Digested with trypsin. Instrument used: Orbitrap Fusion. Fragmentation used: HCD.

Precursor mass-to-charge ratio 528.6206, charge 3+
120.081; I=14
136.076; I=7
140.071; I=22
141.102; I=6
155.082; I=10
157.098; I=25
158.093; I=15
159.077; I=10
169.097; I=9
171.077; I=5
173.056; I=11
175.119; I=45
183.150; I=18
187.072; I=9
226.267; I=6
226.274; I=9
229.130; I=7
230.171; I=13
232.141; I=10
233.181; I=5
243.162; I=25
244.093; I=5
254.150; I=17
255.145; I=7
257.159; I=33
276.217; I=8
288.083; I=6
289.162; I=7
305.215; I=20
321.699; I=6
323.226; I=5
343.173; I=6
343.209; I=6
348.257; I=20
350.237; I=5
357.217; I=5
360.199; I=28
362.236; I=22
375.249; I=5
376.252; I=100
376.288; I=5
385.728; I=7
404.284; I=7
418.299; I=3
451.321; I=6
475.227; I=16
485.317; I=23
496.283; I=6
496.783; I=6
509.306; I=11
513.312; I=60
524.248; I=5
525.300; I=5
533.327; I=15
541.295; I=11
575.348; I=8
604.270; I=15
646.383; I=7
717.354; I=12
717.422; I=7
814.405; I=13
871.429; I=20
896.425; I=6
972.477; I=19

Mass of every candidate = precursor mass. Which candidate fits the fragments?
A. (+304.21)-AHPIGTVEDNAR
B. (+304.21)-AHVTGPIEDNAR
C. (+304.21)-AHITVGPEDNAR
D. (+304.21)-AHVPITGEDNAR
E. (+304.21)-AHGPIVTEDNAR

B, peptide (+304.21)-AHVTGPIEDNAR.

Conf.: 99%
Identified fragments: y1 (175.119), y3 (360.199), y4 (475.227), y5 (604.270), y6 (717.354), y7 (814.405), y8 (871.429), y9 (972.477), b1 (376.252), b2 (513.312), b2(2+) (257.159), b4(2+) (357.217), b5(2+) (385.728), y1-NH3 (158.093), y2-NH3 (229.130), y3-NH3 (343.173), a1 (348.257), a2 (485.317), GP internal (155.082), TG internal (159.077), tag ion (305.215)